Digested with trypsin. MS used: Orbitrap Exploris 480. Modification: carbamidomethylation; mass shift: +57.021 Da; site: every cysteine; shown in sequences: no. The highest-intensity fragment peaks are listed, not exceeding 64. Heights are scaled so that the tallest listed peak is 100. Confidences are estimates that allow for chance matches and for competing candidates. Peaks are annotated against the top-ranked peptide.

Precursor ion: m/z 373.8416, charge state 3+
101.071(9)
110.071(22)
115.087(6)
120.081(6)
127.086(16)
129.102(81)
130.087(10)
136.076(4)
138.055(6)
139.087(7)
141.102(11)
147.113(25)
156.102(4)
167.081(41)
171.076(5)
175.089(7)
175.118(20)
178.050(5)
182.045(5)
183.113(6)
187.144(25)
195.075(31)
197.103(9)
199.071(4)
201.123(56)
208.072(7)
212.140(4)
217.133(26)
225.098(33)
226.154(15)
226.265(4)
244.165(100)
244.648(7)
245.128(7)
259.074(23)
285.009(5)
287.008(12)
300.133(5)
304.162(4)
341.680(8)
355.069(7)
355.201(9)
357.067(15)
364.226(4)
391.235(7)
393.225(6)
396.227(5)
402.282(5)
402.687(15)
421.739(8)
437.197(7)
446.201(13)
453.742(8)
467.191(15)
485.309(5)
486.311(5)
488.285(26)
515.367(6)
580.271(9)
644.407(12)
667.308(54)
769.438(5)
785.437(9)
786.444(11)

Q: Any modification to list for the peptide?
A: The answer is yes: dioxidation on M7.

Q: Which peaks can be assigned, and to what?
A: 175.118 = y1 | 304.162 = y2 | 467.191 = y3 | 580.271 = y4 | 667.308 = y5 | 402.687 = y6++ | 446.201 = y7++ | 437.197 = y7-H2O++ | 201.123 = a2 | 110.071 = immonium H

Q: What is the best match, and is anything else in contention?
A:
1) DLSHSIM(+31.99)ER (90%)